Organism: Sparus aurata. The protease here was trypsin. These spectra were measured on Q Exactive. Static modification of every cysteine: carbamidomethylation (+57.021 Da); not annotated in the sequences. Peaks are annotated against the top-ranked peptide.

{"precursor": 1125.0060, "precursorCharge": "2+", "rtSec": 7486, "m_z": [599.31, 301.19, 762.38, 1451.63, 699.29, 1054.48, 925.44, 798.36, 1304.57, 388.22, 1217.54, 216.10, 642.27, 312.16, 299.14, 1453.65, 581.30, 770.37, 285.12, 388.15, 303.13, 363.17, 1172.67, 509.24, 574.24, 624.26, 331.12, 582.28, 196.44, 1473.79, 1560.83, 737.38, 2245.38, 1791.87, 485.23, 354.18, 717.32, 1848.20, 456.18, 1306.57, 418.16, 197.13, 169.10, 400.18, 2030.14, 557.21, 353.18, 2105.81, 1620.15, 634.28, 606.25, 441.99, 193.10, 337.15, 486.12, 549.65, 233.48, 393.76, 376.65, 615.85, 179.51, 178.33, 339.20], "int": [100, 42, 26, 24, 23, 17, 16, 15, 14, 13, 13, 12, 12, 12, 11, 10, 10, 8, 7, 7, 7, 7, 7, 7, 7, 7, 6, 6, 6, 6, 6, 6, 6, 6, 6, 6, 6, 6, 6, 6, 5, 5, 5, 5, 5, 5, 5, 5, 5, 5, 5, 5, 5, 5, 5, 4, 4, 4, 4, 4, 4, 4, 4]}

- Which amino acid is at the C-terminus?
  Lysine (K).

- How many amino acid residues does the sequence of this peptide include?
  It contains 20 residues.

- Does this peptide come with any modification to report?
  Yes; cyclisation to pyroglutamate on the N-terminus.

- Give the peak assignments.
  301.19 y3 +PGK
388.22 y4 +S
599.31 y6 +PN
762.38 y7 +Y
925.44 y8 +Y
1054.48 y9 +E
1217.54 y10 +Y
1304.57 y11 +S
1451.63 y12 +F
312.16 b3 +(pyro)-QIS
642.27 b6 +SQD
699.29 b7 +G
798.36 b8 +V
485.23 y5-NH3
581.30 y6-H2O
582.28 y6-NH3
717.32 y12-H2O²⁺
509.24 b5-H2O
624.26 b6-H2O
1306.57 b12-H2O
197.13 a2
770.37 a8
216.10 int. SQ
285.12 int. SSQ-H2O
299.14 int. PNS
303.13 int. SSQ
331.12 int. SQD
388.15 int. SQDG
400.18 int. QDGV
418.16 int. SSQD
456.18 int. YEY

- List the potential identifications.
  (pyro)-QISSQDGVFSYEYYPNSPGK
Estimated confidence: 99%

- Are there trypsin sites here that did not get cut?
  It has none.